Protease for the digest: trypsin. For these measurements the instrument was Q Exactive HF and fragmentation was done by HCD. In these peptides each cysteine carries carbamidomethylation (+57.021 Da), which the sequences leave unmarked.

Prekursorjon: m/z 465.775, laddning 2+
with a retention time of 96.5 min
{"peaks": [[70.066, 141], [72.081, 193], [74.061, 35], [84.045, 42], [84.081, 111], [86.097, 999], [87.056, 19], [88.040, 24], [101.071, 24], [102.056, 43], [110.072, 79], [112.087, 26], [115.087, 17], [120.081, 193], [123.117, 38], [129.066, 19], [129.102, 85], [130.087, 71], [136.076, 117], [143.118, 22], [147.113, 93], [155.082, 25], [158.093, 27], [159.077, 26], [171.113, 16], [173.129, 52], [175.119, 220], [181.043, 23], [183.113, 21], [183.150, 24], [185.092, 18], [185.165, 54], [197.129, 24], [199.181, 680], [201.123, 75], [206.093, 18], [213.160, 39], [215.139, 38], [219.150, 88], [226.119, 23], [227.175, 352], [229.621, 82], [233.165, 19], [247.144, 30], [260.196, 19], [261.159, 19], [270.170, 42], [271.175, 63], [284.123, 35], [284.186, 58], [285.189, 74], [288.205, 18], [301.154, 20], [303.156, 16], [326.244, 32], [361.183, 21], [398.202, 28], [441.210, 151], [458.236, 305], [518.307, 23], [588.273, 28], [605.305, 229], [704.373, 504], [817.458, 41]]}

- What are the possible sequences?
  LIVFPGER
Certainty: 0.99
Close rivals: none found

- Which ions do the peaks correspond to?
  175.119	y1
361.183	y3
458.236	y4
229.621	y4(2+)
605.305	y5
303.156	y5(2+)
704.373	y6
817.458	y7
227.175	b2
326.244	b3
158.093	y1-17
441.210	y4-17
588.273	y5-17
199.181	a2
155.082	internal PG
185.165	internal IV-28
213.160	internal IV
219.150	internal VF-28
247.144	internal VF
284.123	internal PGE
70.066	imm. P
72.081	imm. V
84.045	imm. E-18
86.097	imm. L/I
102.056	imm. E
112.087	imm. R-17
120.081	imm. F

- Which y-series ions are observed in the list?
  y1, y3, y4, y5, y6 and y7.

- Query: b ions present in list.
  b2 and b3.

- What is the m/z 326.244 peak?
  m/z 326.244 represents b3, namely the first 3 residues (LIV), charge 1+.